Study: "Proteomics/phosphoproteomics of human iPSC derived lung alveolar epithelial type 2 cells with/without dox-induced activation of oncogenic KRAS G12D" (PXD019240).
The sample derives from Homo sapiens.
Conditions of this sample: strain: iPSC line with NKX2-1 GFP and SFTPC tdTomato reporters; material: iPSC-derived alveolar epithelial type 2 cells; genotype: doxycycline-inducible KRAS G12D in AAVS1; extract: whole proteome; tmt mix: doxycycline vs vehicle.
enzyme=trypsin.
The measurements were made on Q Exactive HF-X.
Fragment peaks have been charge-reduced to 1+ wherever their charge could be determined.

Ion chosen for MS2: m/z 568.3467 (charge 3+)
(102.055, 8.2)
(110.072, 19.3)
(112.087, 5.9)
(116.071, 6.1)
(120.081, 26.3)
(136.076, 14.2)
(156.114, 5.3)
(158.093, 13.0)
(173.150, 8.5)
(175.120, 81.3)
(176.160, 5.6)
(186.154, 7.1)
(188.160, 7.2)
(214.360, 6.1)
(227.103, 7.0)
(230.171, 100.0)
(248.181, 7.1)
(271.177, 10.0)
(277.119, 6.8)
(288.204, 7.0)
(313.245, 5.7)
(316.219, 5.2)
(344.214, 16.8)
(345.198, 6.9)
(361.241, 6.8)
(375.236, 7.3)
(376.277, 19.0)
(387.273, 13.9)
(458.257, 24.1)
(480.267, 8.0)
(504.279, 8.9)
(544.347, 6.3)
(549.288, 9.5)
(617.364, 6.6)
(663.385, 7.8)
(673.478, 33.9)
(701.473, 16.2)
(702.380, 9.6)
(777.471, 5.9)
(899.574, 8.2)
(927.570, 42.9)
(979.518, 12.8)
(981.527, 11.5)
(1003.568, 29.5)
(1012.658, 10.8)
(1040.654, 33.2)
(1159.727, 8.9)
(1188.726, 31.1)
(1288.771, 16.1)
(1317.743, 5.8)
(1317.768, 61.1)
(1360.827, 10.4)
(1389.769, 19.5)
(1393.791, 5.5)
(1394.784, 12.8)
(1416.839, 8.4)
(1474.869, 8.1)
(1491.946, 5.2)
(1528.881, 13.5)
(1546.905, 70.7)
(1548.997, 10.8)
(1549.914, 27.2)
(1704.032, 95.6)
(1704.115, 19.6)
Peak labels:
y1	175.120
y2	288.204
y3	387.273
y5	663.385
b1	344.214
b2	701.473
b4	927.570
b5	1040.654
y1-NH3	158.093
y2-NH3	271.177
a1	316.219
a2	673.478
a4	899.574
a5	1012.658
imm E	102.055
imm R-NH3	112.087
imm F	120.081
tag ion	230.171
Ranked matches:
#1 [TMT6plex]-NK[TMT6plex]PEIFEVIR [0.99]
PTMs: a TMT 6/10/11-plex tag on the N-terminus and a TMT 6/10/11-plex tag on K2 | Chemical formula: C73[13C]8H133N17[15N]2O20 | Theoretical neutral mass: 1702.0183 Da | Mass error: -0.0 ppm | Matched intensity: 38% | Backbone bonds with an ion: 7 of 9 | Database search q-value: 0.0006 | Source protein: Protein unc-13 homolog B (UNC13B, O14795) | Location: 561-570 | Measured neutral mass: 1702.018 Da